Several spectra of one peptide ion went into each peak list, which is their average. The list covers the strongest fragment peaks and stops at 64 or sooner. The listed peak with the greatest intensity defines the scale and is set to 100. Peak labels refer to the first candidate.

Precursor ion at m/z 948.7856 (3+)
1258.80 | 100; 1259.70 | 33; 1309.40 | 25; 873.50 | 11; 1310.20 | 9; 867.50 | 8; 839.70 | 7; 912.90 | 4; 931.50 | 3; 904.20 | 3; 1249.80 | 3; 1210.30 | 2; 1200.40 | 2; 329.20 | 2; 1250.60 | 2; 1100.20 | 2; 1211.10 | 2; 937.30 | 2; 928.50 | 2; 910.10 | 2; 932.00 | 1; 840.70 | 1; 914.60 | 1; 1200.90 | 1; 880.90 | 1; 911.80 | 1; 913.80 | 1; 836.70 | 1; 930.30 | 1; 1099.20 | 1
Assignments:
ion	m/z
y23^3	839.70
y24^3	873.50
y22^2	1210.30
y23-18^2	1249.80
y23^2	1258.80
y24^2	1309.40
Candidate: NLTPGYTATEDTFKDTANLVKEDSDV [60%] / other [40%]

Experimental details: Sample from Rattus norvegicus. The data were collected using CID fragmentation. MS2 resolution: low (0.5 m/z tolerance).